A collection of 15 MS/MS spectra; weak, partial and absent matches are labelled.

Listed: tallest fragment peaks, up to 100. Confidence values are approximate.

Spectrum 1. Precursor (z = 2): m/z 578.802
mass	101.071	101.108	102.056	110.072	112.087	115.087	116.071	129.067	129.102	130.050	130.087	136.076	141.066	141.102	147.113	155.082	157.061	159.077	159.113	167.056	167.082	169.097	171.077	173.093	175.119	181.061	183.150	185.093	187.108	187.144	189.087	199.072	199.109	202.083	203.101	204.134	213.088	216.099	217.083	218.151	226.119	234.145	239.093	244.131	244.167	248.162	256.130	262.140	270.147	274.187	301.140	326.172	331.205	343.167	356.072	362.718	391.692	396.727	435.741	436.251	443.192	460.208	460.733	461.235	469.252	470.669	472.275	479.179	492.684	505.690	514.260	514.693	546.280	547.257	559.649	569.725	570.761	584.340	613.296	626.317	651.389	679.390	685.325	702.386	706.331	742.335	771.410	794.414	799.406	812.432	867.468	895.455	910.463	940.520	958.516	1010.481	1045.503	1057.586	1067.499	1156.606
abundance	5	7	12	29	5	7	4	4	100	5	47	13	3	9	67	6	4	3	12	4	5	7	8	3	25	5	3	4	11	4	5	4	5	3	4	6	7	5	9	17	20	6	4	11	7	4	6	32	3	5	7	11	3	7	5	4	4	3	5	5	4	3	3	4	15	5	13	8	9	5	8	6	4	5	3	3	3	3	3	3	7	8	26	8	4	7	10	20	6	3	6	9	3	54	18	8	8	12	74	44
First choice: TDSRPQPLDK - 0.99
PTMs: none
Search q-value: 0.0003
Peak identities: 101.071 = imm(Q), 101.108 = imm(K), 112.087 = imm(R-NH3), 129.102 = y(1)-H2O, 130.087 = y(1)-NH3, 147.113 = y(1), 189.087 = a(2), 199.072 = b(2)-H2O, 217.083 = b(2), 244.131 = y(2)-H2O, 262.140 = y(2), 326.172 = int PLD, 343.167 = b(6)(2+), 391.692 = b(7)(2+), 443.192 = b(4)-NH3, 460.208 = b(4), 469.252 = int SRPQ, 472.275 = y(4), 685.325 = b(6), 867.468 = a(8), 895.455 = b(8), 940.520 = y(8), 1010.481 = b(9)

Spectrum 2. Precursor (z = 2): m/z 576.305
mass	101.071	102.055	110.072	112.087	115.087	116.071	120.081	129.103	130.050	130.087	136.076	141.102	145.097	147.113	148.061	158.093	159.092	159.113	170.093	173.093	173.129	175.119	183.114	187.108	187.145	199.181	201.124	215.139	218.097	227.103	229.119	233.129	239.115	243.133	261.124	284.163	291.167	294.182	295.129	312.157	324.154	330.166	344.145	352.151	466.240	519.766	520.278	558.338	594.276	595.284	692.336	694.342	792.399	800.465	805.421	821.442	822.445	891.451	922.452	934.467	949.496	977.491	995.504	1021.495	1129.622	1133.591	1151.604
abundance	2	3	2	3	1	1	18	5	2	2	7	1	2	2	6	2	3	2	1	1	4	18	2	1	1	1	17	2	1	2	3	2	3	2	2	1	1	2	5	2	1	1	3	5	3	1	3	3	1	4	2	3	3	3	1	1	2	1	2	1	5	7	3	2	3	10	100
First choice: ELSKVYEQR - 0.95
PTMs: none
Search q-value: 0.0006
Peak identities: 101.071 = imm(Q), 102.055 = a(1), 112.087 = imm(R-NH3), 136.076 = imm(Y), 158.093 = y(1)-NH3, 175.119 = y(1), 215.139 = a(2), 243.133 = b(2), 312.157 = b(3)-H2O, 330.166 = b(3), 595.284 = y(4), 805.421 = y(6)-NH3, 822.445 = y(6), 949.496 = a(8), 977.491 = b(8), 1151.604 = precursor

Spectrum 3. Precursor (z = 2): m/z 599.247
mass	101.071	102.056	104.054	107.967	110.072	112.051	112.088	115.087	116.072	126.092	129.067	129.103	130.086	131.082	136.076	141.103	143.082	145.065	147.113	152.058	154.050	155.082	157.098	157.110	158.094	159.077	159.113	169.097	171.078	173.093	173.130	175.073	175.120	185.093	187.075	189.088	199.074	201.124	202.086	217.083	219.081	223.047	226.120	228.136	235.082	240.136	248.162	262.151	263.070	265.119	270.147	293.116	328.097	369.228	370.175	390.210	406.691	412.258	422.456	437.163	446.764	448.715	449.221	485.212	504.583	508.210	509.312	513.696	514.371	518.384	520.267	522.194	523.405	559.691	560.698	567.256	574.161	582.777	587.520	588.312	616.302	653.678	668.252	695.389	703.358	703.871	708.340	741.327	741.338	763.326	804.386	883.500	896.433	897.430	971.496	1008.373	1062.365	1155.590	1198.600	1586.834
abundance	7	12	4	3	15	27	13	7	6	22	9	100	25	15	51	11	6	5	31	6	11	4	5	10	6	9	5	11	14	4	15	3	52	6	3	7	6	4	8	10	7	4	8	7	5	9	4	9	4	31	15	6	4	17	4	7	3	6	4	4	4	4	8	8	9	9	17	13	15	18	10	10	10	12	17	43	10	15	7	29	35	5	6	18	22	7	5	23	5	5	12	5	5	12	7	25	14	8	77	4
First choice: M[+15.9949]DMTSPEQSR - 0.75; or MDM[+15.9949]TSPEQSR - 0.15
Too few site-determining ions to place the modification firmly.
Peak identities (top candidate): 101.071 = imm(Q), 102.056 = imm(E), 104.054 = imm(M), 112.088 = imm(R-NH3), 157.110 = y(1)-H2O, 158.094 = y(1)-NH3, 175.120 = y(1), 199.074 = b(2)-CH4SO, 262.151 = y(2), 263.070 = b(2), 390.210 = y(3), 616.302 = y(5), 804.386 = y(7)

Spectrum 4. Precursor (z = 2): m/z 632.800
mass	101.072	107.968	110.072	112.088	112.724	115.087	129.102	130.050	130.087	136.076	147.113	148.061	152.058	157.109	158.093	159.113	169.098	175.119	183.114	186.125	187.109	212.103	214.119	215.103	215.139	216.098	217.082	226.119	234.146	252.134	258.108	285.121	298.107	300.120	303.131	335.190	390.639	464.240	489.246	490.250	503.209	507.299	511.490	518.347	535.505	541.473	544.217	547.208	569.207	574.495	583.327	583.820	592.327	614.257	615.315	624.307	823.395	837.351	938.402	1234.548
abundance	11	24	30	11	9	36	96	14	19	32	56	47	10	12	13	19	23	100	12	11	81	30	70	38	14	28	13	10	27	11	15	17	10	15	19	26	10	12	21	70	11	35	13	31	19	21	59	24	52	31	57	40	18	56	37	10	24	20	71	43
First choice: GGVITDEEETSK - 0.99
PTMs: none
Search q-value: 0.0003
Peak identities: 129.102 = y(1)-H2O, 130.087 = y(1)-NH3, 147.113 = y(1), 186.125 = a(3), 214.119 = b(3), 234.146 = y(2), 335.190 = y(3), 464.240 = y(4), 837.351 = y(7), 938.402 = y(8)

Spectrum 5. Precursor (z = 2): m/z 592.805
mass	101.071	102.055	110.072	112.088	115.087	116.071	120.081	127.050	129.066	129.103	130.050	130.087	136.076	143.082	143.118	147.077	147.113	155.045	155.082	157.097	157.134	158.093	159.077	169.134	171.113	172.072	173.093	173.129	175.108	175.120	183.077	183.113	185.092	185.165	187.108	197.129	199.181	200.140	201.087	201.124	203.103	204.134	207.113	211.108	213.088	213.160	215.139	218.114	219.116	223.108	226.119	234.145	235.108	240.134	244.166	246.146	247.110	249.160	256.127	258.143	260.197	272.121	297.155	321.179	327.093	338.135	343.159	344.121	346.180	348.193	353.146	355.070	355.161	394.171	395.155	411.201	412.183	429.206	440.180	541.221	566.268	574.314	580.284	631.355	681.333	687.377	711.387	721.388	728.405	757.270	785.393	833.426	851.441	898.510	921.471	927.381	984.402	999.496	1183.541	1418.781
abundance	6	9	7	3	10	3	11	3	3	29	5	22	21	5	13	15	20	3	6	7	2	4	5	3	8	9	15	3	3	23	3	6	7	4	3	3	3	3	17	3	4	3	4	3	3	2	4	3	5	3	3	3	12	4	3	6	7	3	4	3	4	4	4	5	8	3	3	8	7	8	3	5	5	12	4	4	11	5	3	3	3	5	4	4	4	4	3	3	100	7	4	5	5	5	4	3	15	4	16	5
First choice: NGDGLPSAVAQR - 0.99
PTMs: none
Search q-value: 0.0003
Peak identities: 101.071 = imm(Q), 112.088 = imm(R-NH3), 155.045 = b(2)-NH3, 158.093 = y(1)-NH3, 172.072 = b(2), 175.120 = y(1), 240.134 = int SAV-H2O, 256.127 = int PSA, 258.143 = int SAV, 327.093 = b(4)-NH3, 343.159 = int GDGL, 344.121 = b(4), 440.180 = b(5)-NH3, 631.355 = y(6), 711.387 = y(7)-NH3, 728.405 = y(7), 898.510 = y(9)

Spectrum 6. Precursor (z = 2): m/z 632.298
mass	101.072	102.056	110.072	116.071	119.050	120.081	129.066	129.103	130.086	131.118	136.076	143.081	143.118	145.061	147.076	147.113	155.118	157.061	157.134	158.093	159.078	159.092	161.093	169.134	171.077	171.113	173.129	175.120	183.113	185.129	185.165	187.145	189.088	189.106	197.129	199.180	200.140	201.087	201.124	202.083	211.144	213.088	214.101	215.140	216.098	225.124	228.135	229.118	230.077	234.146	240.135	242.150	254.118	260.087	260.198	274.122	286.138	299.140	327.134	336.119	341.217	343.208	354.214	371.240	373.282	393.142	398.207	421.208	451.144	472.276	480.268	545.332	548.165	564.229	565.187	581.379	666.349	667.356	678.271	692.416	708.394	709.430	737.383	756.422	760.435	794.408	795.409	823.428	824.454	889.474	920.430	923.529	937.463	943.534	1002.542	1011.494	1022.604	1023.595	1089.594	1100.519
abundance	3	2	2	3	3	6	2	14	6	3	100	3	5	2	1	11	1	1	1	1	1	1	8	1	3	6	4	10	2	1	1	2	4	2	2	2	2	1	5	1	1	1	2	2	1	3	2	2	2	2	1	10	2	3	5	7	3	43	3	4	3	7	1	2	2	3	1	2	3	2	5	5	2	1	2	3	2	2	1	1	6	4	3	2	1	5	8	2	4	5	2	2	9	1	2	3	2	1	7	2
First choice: YYNDYGDIIK - 0.99
PTMs: none
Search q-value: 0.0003
Peak identities: 129.103 = y(1)-H2O, 130.086 = y(1)-NH3, 136.076 = imm(Y), 147.113 = y(1), 201.124 = int DI-CO, 202.083 = int ND-CO, 229.118 = int DI, 230.077 = int ND, 260.198 = y(2), 286.138 = int GDI, 299.140 = a(2), 327.134 = b(2), 336.119 = int DYG, 373.282 = y(3), 393.142 = int YND, 451.144 = int DYGD, 545.332 = y(5), 708.394 = y(6), 823.428 = y(7), 920.430 = y(8)-NH3, 937.463 = y(8), 1100.519 = y(9)

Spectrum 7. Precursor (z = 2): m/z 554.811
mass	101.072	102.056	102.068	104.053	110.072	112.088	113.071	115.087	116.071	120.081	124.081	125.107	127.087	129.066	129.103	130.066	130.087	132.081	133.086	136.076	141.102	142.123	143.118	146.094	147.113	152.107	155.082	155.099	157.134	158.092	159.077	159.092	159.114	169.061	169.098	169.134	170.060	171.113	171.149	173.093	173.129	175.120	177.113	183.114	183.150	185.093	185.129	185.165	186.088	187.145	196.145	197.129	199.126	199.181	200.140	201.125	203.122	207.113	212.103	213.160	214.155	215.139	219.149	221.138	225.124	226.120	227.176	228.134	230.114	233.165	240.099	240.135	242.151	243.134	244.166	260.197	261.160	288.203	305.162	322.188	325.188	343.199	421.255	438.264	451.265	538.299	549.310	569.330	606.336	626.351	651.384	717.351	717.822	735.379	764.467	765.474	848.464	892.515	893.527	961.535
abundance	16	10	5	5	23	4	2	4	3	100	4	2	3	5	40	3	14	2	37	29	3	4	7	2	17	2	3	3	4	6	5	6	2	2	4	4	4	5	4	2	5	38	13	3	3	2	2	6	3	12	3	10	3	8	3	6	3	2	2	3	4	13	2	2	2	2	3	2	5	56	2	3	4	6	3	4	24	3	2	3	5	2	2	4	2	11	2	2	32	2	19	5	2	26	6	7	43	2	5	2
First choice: FLLEGQVFR - 0.99
PTMs: none
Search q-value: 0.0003
Peak identities: 101.072 = imm(Q), 102.056 = imm(E), 112.088 = imm(R-NH3), 120.081 = imm(F), 158.092 = y(1)-NH3, 175.120 = y(1), 233.165 = a(2), 261.160 = b(2), 305.162 = y(2)-NH3, 322.188 = y(2), 421.255 = y(3), 549.310 = y(4), 606.336 = y(5), 735.379 = y(6), 848.464 = y(7)

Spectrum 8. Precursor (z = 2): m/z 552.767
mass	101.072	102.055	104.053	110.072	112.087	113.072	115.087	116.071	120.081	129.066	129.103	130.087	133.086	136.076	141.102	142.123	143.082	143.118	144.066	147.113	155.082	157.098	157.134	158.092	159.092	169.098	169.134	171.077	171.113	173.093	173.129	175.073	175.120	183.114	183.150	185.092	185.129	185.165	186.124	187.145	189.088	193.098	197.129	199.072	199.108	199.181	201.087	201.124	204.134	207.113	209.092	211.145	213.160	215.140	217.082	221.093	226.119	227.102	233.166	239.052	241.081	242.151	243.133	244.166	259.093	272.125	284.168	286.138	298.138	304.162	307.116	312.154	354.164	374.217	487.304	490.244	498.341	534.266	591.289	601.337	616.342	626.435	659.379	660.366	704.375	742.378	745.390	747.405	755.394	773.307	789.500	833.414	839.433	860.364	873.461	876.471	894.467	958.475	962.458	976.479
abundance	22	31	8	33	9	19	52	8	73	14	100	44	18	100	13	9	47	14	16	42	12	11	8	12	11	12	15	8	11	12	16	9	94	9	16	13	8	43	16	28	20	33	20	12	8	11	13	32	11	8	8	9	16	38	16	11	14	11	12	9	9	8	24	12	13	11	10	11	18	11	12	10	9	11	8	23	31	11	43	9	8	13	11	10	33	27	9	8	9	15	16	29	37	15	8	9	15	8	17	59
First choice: AAEELTWER - 0.99
PTMs: none
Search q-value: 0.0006
Peak identities: 102.055 = imm(E), 112.087 = imm(R-NH3), 115.087 = a(2), 143.082 = b(2), 158.092 = y(1)-NH3, 159.092 = imm(W), 175.120 = y(1), 272.125 = b(3), 304.162 = y(2), 490.244 = y(3), 591.289 = y(4), 704.375 = y(5), 833.414 = y(6), 962.458 = y(7)

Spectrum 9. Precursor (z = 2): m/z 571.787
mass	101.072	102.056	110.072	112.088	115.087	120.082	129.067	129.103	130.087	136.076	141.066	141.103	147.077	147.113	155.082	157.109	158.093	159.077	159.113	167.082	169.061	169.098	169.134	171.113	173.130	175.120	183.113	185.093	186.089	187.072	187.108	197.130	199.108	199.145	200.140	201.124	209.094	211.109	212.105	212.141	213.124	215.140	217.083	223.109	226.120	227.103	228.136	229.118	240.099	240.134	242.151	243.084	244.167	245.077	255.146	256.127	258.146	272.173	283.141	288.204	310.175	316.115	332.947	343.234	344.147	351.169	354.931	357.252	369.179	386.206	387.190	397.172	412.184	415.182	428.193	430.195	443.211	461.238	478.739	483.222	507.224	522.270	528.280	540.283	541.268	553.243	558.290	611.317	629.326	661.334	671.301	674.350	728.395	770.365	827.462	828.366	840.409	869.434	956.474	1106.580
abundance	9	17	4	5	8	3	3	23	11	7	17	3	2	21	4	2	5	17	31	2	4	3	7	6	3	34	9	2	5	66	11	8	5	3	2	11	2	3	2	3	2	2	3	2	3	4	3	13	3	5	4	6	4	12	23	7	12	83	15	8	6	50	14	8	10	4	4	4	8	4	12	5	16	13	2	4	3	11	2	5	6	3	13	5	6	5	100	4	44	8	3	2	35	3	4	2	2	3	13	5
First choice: ADEVVAPGQEK - 0.99
PTMs: none
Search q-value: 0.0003
Peak identities: 101.072 = imm(Q), 102.056 = imm(E), 129.103 = y(1)-H2O, 130.087 = y(1)-NH3, 141.103 = int AP-CO, 147.113 = y(1), 155.082 = int PG, 158.093 = int GQ-CO, 159.077 = a(2), 169.061 = b(2)-H2O, 169.098 = int AP, 171.113 = int VA, 186.089 = int GQ, 187.072 = b(2), 199.145 = int VV, 201.124 = int EV-CO, 211.109 = int EV-H2O, 217.083 = int DE-CO, 226.120 = int APG, 229.118 = int EV, 245.077 = int DE, 258.146 = y(2)-H2O, 283.141 = int PGQ, 316.115 = b(3), 344.147 = int DEV, 386.206 = y(3)-H2O, 387.190 = y(3)-NH3, 397.172 = b(4)-H2O, 412.184 = int PGQE, 415.182 = b(4), 443.211 = int DEVV, 461.238 = y(4), 540.283 = y(5)-H2O, 541.268 = y(5)-NH3, 558.290 = y(5), 611.317 = y(6)-H2O, 629.326 = y(6), 728.395 = y(7), 827.462 = y(8)

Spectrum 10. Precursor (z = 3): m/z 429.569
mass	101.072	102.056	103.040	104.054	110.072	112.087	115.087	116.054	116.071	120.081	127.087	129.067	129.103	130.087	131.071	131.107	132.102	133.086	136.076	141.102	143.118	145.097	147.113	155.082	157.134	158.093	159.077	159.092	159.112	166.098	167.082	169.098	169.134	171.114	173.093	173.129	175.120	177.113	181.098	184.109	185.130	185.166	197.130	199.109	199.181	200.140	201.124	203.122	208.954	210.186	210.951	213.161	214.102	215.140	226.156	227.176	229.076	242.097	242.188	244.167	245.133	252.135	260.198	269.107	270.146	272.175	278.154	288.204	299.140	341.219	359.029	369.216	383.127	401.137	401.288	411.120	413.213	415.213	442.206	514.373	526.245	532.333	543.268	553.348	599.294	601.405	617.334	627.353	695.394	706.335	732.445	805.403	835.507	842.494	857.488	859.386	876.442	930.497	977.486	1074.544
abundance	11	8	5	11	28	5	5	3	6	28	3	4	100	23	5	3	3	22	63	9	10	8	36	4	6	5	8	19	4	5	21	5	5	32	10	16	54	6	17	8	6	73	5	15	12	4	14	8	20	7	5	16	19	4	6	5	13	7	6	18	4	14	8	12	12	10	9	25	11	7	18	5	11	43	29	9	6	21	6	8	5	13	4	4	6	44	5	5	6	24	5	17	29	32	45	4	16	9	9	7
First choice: LVPTAVYQHMK - 0.99
PTMs: none
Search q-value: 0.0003
Peak identities: 101.072 = imm(Q), 104.054 = imm(M), 110.072 = imm(H), 129.103 = y(1)-H2O, 130.087 = y(1)-NH3, 136.076 = imm(Y), 147.113 = y(1), 185.166 = a(2), 213.161 = b(2), 252.135 = int PTA-H2O, 270.146 = int PTA, 278.154 = y(2), 369.216 = int VPTA, 415.213 = y(3), 526.245 = y(4)-NH3, 543.268 = y(4), 706.335 = y(5), 805.403 = y(6), 876.442 = y(7), 977.486 = y(8), 1074.544 = y(9)

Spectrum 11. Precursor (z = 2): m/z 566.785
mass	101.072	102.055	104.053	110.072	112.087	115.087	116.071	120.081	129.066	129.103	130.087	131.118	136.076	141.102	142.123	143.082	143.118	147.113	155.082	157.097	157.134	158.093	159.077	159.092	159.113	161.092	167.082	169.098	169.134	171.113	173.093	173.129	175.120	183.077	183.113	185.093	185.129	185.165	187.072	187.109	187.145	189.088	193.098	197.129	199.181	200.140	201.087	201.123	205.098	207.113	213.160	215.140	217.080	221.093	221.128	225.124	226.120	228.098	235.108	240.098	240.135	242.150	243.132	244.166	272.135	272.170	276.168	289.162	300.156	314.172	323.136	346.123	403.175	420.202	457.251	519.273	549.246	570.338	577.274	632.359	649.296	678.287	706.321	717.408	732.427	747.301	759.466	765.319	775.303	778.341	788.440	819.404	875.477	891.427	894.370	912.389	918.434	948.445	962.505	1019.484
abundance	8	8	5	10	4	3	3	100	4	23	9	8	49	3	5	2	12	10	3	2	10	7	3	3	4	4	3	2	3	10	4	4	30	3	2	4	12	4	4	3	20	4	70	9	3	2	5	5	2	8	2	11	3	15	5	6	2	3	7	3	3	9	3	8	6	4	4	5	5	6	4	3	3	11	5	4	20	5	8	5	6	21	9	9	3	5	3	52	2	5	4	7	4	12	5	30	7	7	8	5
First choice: IAEIEAEMAR - 0.90
PTMs: none
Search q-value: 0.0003
Peak identities: 102.055 = imm(E), 104.053 = imm(M), 112.087 = imm(R-NH3), 157.134 = a(2), 158.093 = y(1)-NH3, 175.120 = y(1), 185.129 = b(2), 314.172 = b(3), 577.274 = y(5), 706.321 = y(6), 819.404 = y(7), 948.445 = y(8), 1019.484 = y(9)

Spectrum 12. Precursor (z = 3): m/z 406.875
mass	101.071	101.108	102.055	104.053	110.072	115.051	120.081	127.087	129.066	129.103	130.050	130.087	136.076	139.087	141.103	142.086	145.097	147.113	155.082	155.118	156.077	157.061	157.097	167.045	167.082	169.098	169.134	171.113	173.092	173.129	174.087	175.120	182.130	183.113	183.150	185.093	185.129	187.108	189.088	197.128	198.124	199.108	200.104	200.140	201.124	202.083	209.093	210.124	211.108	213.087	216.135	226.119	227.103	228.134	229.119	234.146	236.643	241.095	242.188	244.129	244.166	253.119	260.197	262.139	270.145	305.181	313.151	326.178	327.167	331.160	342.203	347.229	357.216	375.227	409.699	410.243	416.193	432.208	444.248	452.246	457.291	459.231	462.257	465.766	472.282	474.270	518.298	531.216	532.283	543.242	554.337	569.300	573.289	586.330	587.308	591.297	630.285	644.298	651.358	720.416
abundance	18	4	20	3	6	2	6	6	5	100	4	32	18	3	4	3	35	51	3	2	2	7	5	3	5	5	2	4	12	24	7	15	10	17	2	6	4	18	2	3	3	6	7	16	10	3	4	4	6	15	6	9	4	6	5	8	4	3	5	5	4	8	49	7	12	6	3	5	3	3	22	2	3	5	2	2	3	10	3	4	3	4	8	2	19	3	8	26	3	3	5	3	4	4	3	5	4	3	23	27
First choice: QAFSANQVPEK - 0.90
PTMs: none
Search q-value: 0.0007
Peak identities: 101.071 = a(1), 101.108 = imm(K), 102.055 = imm(E), 120.081 = imm(F), 129.103 = y(1)-H2O, 130.087 = y(1)-NH3, 147.113 = y(1), 187.108 = y(3)(2+), 200.104 = b(2), 236.643 = y(4)(2+), 416.193 = b(4)-H2O, 472.282 = y(4)

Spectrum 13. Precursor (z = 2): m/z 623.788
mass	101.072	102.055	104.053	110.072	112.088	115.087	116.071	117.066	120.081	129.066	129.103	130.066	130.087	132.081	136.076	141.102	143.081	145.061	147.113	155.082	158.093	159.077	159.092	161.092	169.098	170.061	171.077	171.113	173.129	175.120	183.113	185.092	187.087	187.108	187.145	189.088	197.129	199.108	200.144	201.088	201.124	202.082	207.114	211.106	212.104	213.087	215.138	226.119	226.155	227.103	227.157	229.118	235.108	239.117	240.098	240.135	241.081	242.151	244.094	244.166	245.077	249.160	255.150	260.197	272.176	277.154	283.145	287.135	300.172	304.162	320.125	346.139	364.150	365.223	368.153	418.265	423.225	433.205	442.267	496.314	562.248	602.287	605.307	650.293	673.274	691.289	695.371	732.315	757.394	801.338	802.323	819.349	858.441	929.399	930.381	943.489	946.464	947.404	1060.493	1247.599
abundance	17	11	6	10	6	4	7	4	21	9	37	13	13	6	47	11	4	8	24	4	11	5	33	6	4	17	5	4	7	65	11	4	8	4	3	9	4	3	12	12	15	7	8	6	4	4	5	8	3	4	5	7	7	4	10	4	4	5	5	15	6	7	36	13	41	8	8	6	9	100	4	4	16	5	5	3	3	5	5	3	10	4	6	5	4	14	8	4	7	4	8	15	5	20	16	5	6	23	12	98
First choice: WLQQEEEER - 0.99
PTMs: none
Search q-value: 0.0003
Peak identities: 101.072 = imm(Q), 102.055 = imm(E), 112.088 = imm(R-NH3), 158.093 = y(1)-NH3, 159.092 = imm(W), 175.120 = y(1), 272.176 = a(2), 287.135 = y(2)-NH3, 300.172 = b(2), 304.162 = y(2), 433.205 = y(3), 562.248 = y(4), 673.274 = y(5)-H2O, 691.289 = y(5), 801.338 = y(6)-H2O, 802.323 = y(6)-NH3, 819.349 = y(6), 929.399 = y(7)-H2O, 930.381 = y(7)-NH3, 947.404 = y(7), 1060.493 = y(8)

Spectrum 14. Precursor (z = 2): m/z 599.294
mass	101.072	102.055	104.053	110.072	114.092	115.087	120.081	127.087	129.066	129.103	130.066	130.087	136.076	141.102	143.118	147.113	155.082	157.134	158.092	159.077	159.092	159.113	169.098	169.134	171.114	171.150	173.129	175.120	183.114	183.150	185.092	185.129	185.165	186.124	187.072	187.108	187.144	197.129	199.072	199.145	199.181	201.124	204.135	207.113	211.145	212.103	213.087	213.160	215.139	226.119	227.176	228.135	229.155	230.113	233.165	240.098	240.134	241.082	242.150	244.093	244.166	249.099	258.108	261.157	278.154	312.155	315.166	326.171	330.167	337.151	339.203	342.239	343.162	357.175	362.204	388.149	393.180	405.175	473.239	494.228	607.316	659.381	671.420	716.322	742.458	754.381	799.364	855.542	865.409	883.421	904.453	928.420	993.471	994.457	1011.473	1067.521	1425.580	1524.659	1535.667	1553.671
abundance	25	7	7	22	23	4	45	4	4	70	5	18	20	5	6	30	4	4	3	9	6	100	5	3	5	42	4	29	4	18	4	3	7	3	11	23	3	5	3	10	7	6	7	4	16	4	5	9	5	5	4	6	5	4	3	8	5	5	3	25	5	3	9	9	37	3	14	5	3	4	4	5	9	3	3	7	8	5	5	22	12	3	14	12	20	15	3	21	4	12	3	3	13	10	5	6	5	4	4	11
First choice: SVQEFLTDMK - 0.99
PTMs: none
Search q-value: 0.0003
Peak identities: 101.072 = imm(Q), 102.055 = imm(E), 104.053 = imm(M), 120.081 = imm(F), 129.103 = y(1)-H2O, 130.087 = y(1)-NH3, 147.113 = y(1), 159.113 = a(2), 169.098 = b(2)-H2O, 187.108 = b(2), 278.154 = y(2), 312.155 = int LTD-H2O, 315.166 = b(3), 330.167 = int LTD, 357.175 = int VQE, 393.180 = y(3), 405.175 = int QEF, 494.228 = y(4), 607.316 = y(5), 754.381 = y(6), 865.409 = y(7)-H2O, 883.421 = y(7), 993.471 = y(8)-H2O, 994.457 = y(8)-NH3, 1011.473 = y(8)

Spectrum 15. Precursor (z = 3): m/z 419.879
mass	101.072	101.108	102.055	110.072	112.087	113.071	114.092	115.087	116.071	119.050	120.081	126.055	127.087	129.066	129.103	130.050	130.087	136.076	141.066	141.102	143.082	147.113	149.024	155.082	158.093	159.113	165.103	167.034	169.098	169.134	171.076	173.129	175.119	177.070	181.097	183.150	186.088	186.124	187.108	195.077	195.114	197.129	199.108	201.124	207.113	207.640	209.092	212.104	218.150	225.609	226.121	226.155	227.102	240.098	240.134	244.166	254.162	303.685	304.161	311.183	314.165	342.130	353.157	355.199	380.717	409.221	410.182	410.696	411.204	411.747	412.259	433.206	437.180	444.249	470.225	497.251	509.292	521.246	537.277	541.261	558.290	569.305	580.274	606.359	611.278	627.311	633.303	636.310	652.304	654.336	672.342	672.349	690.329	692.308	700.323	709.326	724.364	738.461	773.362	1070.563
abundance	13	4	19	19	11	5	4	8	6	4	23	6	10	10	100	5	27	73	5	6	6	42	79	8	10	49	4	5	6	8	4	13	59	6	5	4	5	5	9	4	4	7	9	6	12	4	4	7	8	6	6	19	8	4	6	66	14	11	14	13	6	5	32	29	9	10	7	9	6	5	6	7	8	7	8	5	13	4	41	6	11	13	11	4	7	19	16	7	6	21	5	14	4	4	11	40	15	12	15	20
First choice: GPRPEYNAEPK - 0.99
PTMs: none
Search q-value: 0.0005
Peak identities: 101.108 = imm(K), 102.055 = imm(E), 112.087 = imm(R-NH3), 127.087 = a(2), 129.103 = y(1)-H2O, 130.087 = y(1)-NH3, 136.076 = imm(Y), 147.113 = y(1), 155.082 = b(2), 187.108 = y(3)(2+), 226.155 = y(2)-H2O, 244.166 = y(2), 311.183 = b(3), 355.199 = y(3)-H2O, 444.249 = y(4), 537.277 = b(5), 541.261 = y(5)-NH3, 558.290 = y(5)

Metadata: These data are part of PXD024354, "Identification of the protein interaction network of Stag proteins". The material is from Homo sapiens. The study maps chromatin-bound STAG1 (SA1) interaction partners in HCT116 cells with and without acute auxin-induced RAD21 (cohesin) degradation. SA1 immunoprecipitations from untreated, auxin-treated, control siRNA and SA1 siRNA cells, plus IgG mock pulldowns, were compared by label-free quantification in three biological replicates. enzyme=trypsin. Acquisition instrument: Q Exactive. The peak lists were processed by MaxQuant, which moves fragments of known charge to their 1+ m/z.